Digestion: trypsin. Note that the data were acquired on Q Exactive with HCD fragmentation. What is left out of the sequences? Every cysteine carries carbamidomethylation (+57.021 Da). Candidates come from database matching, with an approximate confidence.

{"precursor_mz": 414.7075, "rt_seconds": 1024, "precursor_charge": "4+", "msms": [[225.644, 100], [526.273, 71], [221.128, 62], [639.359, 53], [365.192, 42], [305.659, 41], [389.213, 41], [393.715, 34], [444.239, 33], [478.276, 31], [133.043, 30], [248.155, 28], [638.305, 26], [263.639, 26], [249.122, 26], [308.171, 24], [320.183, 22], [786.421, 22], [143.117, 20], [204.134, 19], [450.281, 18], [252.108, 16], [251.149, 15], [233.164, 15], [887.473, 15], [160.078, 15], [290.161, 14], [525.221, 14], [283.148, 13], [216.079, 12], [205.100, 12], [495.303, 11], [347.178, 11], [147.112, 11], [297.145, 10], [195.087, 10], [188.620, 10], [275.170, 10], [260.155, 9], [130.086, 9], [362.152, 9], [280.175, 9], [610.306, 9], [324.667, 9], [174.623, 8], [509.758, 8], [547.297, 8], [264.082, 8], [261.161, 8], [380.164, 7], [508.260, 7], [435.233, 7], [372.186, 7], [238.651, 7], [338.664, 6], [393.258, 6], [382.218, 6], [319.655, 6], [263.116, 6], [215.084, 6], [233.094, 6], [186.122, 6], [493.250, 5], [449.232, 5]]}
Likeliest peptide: GLHGICMTFLHNAGK (firm, 99%)
Modifications: only the fixed ones
Chemical formula: C72H114N22O19S2
Mass error: -3.8 ppm
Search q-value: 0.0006
Measured neutral mass: 1654.801 Da
Assignments:
  130.086 y1-NH3
  133.043 imm C(cam)
  143.117 a2
  147.112 y1
  186.122 y2-H2O
  195.087 internal-HG
  204.134 y2
  205.100 internal-MT-CO
  215.084 internal-MT-H2O
  221.128 internal-TF-CO
  233.094 internal-MT
  233.164 internal-FL-CO
  249.122 internal-TF
  251.149 internal-LH
  252.108 internal-HN
  261.161 internal-FL
  263.639 y5++
  275.170 y3
  280.175 a3
  290.161 b3-H2O
  308.171 b3
  319.655 b6++
  320.183 y6++
  347.178 b4-H2O
  362.152 internal-MTF-H2O
  365.192 b4
  372.186 y4-NH3
  380.164 internal-MTF
  389.213 y4
  393.715 y7++
  435.233 y8-H2O++
  444.239 y8++
  450.281 a5
  478.276 b5
  493.250 internal-MTFL
  509.758 y9++
  526.273 y5
  610.306 a6
  638.305 b6
  639.359 y6
  786.421 y7
  887.473 y8